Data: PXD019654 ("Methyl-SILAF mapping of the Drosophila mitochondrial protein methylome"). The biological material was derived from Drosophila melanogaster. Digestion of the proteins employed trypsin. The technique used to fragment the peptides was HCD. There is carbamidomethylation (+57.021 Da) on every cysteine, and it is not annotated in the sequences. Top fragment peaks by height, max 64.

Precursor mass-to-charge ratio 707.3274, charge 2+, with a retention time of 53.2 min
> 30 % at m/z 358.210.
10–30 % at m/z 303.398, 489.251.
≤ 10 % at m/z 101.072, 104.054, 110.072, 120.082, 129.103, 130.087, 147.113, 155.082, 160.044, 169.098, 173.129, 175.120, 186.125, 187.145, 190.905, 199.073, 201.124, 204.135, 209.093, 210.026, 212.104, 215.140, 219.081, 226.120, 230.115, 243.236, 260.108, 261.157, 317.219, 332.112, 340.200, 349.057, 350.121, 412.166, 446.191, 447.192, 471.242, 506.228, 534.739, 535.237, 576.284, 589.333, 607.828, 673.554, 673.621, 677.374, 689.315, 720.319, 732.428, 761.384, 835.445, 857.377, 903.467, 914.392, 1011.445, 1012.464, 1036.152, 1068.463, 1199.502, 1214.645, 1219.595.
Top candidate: TLMGPGPSNCSHR
Confidence: 0.90
Molecular formula: C56H92N20O19S2
Mass error: +8.0 ppm
Explained intensity: 14%
Backbone bonds with an ion: 6 of 12
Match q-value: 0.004
Protein's organism: Drosophila melanogaster
Precursor neutral mass: 1412.640 Da
Order not fixed by the main ion series: T1-L2, P7-H12
Fragment annotation:
- 104.05: imm(M)
- 215.14: b2
- 187.15: a2
- 1011.45: y9
- 857.38: y7
- 1199.50: y11
- 1068.46: y10
- 535.24: y10 2+ M+1
- 175.12: y1
- 914.39: y8
- 534.74: y10 2+
- 506.23: y9 2+
- 110.07: imm(H)